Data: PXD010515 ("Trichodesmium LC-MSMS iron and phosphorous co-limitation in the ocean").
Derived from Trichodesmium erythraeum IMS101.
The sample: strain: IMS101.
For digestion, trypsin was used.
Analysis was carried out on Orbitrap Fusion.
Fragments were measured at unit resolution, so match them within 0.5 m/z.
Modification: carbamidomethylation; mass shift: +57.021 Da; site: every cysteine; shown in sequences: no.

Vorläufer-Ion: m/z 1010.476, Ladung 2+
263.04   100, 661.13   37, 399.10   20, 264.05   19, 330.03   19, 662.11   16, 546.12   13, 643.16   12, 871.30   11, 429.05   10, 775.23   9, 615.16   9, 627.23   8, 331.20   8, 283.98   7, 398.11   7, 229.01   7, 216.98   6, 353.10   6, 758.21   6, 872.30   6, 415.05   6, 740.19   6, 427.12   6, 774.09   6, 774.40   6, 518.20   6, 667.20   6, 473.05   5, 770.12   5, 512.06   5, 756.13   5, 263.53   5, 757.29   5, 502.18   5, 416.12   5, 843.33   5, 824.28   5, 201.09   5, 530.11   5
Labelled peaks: 216.98 b2; 263.04 y2; 330.03 b3; 429.05 b4; 473.05 y4; 530.11 a5; 627.23 b6-18; 756.13 b7-18; 774.09 b7
Assignment: TDLVESELPADDFDPIPF
Conf.: 0.90
Modifications: none | Intensity explained: 37% | Observed mass: 2018.937 Da | Order taken from the database: T1-D2, E5-E7, L8-D14, P15-I16, P17-F18